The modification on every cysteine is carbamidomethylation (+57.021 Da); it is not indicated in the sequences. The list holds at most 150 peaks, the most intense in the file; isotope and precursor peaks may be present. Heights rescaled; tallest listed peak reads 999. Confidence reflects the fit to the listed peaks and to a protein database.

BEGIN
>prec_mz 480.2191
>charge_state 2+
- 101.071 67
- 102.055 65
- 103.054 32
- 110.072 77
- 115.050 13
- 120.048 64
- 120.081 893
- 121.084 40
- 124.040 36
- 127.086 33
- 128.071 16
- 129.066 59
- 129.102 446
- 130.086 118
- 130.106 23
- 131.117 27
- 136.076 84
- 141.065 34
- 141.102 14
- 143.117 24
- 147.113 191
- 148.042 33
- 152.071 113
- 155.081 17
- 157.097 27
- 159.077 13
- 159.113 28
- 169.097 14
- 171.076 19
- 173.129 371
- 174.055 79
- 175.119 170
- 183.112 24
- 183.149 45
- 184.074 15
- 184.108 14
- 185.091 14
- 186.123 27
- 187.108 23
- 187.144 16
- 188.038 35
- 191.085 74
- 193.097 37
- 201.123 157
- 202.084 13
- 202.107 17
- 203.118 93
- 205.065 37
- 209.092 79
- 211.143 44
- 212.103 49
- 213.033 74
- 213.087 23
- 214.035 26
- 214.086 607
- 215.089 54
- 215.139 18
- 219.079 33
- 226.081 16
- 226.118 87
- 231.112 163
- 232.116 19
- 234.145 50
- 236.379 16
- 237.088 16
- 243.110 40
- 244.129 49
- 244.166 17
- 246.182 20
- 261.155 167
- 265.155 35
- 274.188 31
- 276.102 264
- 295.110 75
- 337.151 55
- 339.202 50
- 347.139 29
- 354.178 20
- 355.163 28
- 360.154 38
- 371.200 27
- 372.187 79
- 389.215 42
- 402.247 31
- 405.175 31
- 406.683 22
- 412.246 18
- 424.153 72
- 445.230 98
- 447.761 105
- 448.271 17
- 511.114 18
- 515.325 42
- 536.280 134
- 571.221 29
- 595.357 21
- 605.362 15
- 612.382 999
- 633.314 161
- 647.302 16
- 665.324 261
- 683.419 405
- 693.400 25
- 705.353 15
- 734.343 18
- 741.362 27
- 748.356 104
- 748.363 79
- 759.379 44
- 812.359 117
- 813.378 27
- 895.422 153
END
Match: FM(ox)EFQNK, high
Mods: oxidation on M2 | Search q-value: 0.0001 | Order taken from the database: none
Matched peaks:
y1 +K: 147.113
y2 +N: 261.155
y3 +Q: 389.215
y4 +F: 536.280
y5 +E: 665.324
y6 +M(ox): 812.359
y6 2+: 406.683
b2 +FM(ox): 295.110
b3 +E: 424.153
b4 +F: 571.221
y1-H2O: 129.102
y1-NH3: 130.086
y2-NH3: 244.129
y3-H2O: 371.200
y3-NH3: 372.187
y6-CH4SO: 748.363
b2-CH4SO: 231.112
b3-CH4SO: 360.154
internal EFQ: 405.175
imm. Q: 101.071
imm. E: 102.055
imm. F: 120.081
imm. F iso1: 121.084
y1-H2O iso1: 130.106
b2-CH4SO iso1: 232.116

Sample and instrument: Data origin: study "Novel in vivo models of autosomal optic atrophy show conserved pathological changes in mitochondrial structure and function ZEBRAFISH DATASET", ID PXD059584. Sample organism: Danio rerio. Sample conditions: material: larval heads. Digestion enzyme: trypsin. Spectra from Q Exactive. Fragment m/z values are singly charged equivalents where a charge could be assigned, and as recorded otherwise.